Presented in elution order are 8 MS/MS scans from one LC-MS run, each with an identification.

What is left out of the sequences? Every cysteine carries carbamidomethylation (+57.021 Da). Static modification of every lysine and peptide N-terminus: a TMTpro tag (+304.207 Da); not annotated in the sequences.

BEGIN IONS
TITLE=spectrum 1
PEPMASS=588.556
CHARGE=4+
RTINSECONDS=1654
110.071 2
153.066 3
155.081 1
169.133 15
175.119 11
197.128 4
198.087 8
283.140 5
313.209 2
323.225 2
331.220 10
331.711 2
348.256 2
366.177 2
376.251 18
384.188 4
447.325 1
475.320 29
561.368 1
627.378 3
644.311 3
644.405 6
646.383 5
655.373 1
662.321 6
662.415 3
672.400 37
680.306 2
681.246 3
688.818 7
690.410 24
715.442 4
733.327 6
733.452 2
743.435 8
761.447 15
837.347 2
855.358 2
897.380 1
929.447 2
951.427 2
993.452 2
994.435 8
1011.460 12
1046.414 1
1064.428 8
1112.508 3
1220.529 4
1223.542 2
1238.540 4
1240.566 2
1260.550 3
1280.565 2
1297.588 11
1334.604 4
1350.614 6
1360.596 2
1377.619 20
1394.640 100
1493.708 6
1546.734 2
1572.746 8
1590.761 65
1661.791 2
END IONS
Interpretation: AVNTAPVPGQTPHDESDRR
Posterior probability: 99%
Fragment assignments: 1394.640 -> y12, 1590.761 -> y14, 672.400 -> b4-H2O, 475.320 -> b2, 690.410 -> b4, 1377.619 -> y12-NH3, 376.251 -> b1, 761.447 -> b5, 169.133 -> int(PV-CO), 1011.460 -> y8, 175.119 -> y1, 1297.588 -> y11, 331.220 -> y2, 1572.746 -> y14-H2O, 994.435 -> y8-NH3, 743.435 -> b5-H2O, 688.818 -> y12-H2O 2+, 662.321 -> y5, 1493.708 -> y13, 283.140 -> int(PGQ), 197.128 -> int(PV), 384.188 -> int(NTAP), 1112.508 -> y9, 644.311 -> y5-H2O, 681.246 -> int(PHDESD), 662.415 -> a4, 733.452 -> a5, 348.256 -> a1, 1661.791 -> y15, 1223.542 -> y10-NH3, 313.209 -> y2-H2O, 1280.565 -> y11-NH3, 1240.566 -> y10, 110.071 -> imm H, 993.452 -> y8-H2O, 155.081 -> int(PG), 561.368 -> a3, 447.325 -> a2, 897.380 -> y7-NH3

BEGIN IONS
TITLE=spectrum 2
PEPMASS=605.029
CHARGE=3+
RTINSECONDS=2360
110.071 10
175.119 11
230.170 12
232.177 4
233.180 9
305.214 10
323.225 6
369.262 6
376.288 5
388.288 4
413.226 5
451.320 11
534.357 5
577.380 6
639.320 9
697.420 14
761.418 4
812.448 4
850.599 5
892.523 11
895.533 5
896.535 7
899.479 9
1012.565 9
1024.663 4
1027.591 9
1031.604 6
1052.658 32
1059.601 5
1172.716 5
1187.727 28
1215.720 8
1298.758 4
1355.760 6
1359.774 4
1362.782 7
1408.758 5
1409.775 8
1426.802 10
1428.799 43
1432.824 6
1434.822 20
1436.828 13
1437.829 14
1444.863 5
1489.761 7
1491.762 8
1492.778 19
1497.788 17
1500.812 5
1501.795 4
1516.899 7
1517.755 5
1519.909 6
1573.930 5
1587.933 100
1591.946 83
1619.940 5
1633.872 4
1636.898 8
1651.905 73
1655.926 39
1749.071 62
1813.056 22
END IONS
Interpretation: KISDYM[+15.9949]K
Posterior probability: 90%
Fragment assignments: 1052.658 -> b4, 1187.727 -> a5, 697.420 -> y3-CH4SO, 451.320 -> y1, 305.214 -> intact tag, 1012.565 -> y6-CH4SO, 899.479 -> y5-CH4SO, 1215.720 -> b5, 369.262 -> b1 2+, 850.599 -> b2, 534.357 -> y2-CH4SO, 761.418 -> y3, 1298.758 -> b6-CH4SO, 1024.663 -> a4, 812.448 -> y4-CH4SO

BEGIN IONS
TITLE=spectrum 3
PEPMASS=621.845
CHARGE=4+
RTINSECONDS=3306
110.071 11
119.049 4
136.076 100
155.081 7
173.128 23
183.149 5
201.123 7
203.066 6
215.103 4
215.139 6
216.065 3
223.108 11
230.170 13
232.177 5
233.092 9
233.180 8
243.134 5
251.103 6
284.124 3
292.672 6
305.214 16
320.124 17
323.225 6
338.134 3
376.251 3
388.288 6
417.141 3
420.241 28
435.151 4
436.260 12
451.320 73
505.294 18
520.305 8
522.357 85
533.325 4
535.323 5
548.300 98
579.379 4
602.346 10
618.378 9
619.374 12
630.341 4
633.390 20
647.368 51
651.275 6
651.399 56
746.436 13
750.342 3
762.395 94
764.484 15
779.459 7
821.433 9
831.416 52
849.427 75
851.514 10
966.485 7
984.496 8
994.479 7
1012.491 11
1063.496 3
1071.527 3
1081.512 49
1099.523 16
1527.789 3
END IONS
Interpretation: AELQPLPGETEHVAEAGK
Posterior probability: 85%
Fragment assignments: 451.320 -> y1, 505.294 -> b2, 305.214 -> intact tag, 746.436 -> b4, 110.071 -> imm H, 618.378 -> b3, 779.459 -> y5, 579.379 -> y3, 376.251 -> b1

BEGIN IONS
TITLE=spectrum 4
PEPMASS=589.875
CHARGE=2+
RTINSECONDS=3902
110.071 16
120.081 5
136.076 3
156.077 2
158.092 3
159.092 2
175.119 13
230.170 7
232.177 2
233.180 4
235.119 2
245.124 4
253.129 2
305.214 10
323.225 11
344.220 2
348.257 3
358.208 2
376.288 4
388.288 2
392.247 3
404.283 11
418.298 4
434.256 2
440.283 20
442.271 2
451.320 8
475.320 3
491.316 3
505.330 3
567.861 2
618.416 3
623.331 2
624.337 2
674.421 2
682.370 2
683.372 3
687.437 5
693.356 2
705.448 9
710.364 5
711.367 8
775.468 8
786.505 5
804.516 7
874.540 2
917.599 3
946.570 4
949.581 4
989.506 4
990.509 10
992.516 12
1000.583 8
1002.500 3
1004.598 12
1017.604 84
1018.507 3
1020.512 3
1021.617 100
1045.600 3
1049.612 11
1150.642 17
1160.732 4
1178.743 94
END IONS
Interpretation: VTLSVLSR
Posterior probability: 90%
Fragment assignments: 1178.743 -> prec, 175.119 -> y1, 404.283 -> b1, 305.214 -> intact tag, 705.448 -> b4, 775.468 -> y7, 804.516 -> b5, 687.437 -> b4-H2O, 786.505 -> b5-H2O, 376.288 -> a1, 245.124 -> y2-NH3, 505.330 -> b2, 158.092 -> y1-NH3, 618.416 -> b3, 917.599 -> b6, 358.208 -> y3-NH3, 674.421 -> y6

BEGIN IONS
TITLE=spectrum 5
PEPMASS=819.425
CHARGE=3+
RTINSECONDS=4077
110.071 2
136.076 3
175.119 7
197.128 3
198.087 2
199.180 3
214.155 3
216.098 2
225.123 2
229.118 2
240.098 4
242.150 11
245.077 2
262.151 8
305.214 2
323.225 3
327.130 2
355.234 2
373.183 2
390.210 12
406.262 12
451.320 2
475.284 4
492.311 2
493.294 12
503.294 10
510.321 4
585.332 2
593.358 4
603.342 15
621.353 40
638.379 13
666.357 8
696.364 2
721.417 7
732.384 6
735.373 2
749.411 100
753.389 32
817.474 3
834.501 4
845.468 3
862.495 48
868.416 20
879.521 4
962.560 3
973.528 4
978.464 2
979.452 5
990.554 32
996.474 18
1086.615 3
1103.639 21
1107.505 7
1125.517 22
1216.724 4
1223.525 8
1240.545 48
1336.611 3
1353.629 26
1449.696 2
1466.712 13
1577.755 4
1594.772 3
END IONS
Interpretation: TSQQLQLIDEQDSYIQSR
Posterior probability: 99%
Fragment assignments: 749.411 -> b4, 1240.545 -> y10, 862.495 -> b5, 621.353 -> b3, 753.389 -> y6, 990.554 -> b6, 1353.629 -> y11, 1125.517 -> y9, 1103.639 -> b7, 868.416 -> y7, 996.474 -> y8, 603.342 -> b3-H2O, 1466.712 -> y12, 390.210 -> y3, 493.294 -> b2, 406.262 -> b1, 242.150 -> int(QL), 503.294 -> y4, 262.151 -> y2, 666.357 -> y5, 1223.525 -> y10-NH3, 1107.505 -> y9-H2O, 721.417 -> a4, 175.119 -> y1, 732.384 -> b4-NH3, 979.452 -> y8-NH3, 973.528 -> b6-NH3, 834.501 -> a5, 593.358 -> a3, 475.284 -> b2-H2O, 1577.755 -> y13-NH3, 1216.724 -> b8, 1594.772 -> y13, 214.155 -> int(QL-CO), 845.468 -> b5-NH3, 962.560 -> a6, 1086.615 -> b7-NH3, 1336.611 -> y11-NH3, 136.076 -> imm Y, 245.077 -> int(DE), 373.183 -> y3-NH3, 216.098 -> int(SQ), 229.118 -> int(ID), 355.234 -> int(LQL), 305.214 -> intact tag, 978.464 -> y8-H2O, 198.087 -> int(SQ-H2O), 735.373 -> y6-H2O, 1449.696 -> y12-NH3

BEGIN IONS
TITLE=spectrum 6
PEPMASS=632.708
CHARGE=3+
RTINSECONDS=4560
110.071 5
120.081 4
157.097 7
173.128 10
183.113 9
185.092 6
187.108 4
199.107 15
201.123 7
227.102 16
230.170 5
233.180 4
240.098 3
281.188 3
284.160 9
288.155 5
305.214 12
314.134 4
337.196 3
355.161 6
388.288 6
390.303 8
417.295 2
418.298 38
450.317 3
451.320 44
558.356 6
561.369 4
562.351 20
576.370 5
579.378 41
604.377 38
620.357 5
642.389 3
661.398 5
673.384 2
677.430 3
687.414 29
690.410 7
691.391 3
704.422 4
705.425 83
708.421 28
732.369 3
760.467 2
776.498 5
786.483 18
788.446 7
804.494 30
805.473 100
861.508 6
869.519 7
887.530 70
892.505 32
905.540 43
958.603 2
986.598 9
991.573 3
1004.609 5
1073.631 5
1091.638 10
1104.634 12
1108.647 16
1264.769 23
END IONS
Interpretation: IWTVTVSPEQK
Posterior probability: 99%
Fragment assignments: 805.473 -> y4, 705.425 -> b3, 887.530 -> b5-H2O, 451.320 -> y1, 905.540 -> b5, 579.378 -> y2, 418.298 -> b1, 604.377 -> b2, 892.505 -> y5, 804.494 -> b4, 687.414 -> b3-H2O, 708.421 -> y3, 562.351 -> y2-NH3, 786.483 -> b4-H2O, 227.102 -> int(PE), 199.107 -> int(PE-CO), 305.214 -> intact tag, 1091.638 -> b7, 173.128 -> int(TV-CO), 284.160 -> int(VSP), 986.598 -> b6-H2O, 183.113 -> int(TV-H2O), 390.303 -> a1, 788.446 -> y4-NH3, 201.123 -> int(TV), 157.097 -> int(SP-CO), 690.410 -> y3-H2O, 185.092 -> int(SP), 355.161 -> int(PEQ), 776.498 -> a4, 1004.609 -> b6, 288.155 -> int(TVS), 1073.631 -> b7-H2O, 314.134 -> int(SPE), 561.369 -> y2-H2O, 187.108 -> int(VS), 677.430 -> a3, 991.573 -> y6, 691.391 -> y3-NH3

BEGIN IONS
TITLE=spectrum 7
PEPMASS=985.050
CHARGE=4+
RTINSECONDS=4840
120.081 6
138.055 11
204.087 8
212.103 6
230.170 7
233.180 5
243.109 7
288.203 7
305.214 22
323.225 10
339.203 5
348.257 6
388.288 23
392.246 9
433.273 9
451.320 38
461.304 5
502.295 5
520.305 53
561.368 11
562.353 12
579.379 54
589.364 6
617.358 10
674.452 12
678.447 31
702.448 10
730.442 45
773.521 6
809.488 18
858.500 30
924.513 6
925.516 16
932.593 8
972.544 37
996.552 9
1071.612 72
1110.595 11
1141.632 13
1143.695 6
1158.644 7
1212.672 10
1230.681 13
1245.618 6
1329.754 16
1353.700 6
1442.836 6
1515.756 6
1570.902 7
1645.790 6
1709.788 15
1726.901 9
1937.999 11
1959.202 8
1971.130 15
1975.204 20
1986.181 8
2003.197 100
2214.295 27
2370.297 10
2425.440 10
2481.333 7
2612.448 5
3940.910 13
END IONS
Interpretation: SQPLQNVSAVLQKPNPLYNQNADMVQK
Posterior probability: 99%
Fragment assignments: 1071.612 -> b7, 579.379 -> y2, 520.305 -> b2, 730.442 -> b4, 451.320 -> y1, 972.544 -> b6, 678.447 -> y3, 858.500 -> b5, 305.214 -> intact tag, 809.488 -> y4, 562.353 -> y2-NH3, 674.452 -> int(LQK), 561.368 -> y2-H2O, 702.448 -> a4, 617.358 -> b3, 392.246 -> b1, 1158.644 -> b8, 243.109 -> int(QN), 924.513 -> y5, 773.521 -> int(VLQK), 589.364 -> a3, 212.103 -> int(PN), 502.295 -> b2-H2O, 339.203 -> int(QPL)

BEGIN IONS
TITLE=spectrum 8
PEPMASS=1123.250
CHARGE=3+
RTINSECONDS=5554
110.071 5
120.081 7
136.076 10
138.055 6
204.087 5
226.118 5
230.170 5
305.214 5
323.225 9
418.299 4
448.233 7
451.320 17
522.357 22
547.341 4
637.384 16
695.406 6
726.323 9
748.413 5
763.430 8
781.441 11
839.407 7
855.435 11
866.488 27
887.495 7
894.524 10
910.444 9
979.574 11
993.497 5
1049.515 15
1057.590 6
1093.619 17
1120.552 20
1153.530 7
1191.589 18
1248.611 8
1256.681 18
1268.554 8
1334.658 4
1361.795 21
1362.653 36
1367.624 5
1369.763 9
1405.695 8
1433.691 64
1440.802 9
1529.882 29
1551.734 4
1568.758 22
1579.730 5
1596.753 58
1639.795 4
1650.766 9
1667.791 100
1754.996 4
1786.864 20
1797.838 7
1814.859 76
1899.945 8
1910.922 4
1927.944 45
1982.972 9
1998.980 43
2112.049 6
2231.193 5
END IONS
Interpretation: GYGLCHGAAGNAYAFLALYNLTQDAK
Posterior probability: 99%
Fragment assignments: 1667.791 -> b14, 1814.859 -> b15, 1433.691 -> b12, 1596.753 -> b13, 1927.944 -> b16, 1998.980 -> b17, 1362.653 -> b11, 866.488 -> y5, 522.357 -> y2, 1568.758 -> a13, 1786.864 -> a15, 1120.552 -> b8, 1191.589 -> b9, 1256.681 -> y8, 451.320 -> y1, 1093.619 -> y7, 637.384 -> y3, 1049.515 -> b7, 979.574 -> y6, 855.435 -> b5, 136.076 -> imm Y, 1650.766 -> b14-NH3, 1369.763 -> y9, 1440.802 -> y10, 1405.695 -> a12, 1248.611 -> b10, 1899.945 -> a16, 1797.838 -> b15-NH3, 120.081 -> imm F, 2112.049 -> b18, 695.406 -> b4, 1579.730 -> b13-NH3, 305.214 -> intact tag, 110.071 -> imm H, 748.413 -> y4-NH3, 1334.658 -> a11, 1639.795 -> a14, 1910.922 -> b16-NH3

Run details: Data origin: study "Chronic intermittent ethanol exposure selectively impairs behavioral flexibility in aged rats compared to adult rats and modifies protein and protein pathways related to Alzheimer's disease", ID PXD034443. The sample was taken from Rattus norvegicus. Recorded for this sample: material: hippocampus; time: aged (70 weeks old at start); tmt mix: ethanol gavage and water gavage rats; fraction: 16. The sample was digested using trypsin. Run on Q Exactive HF.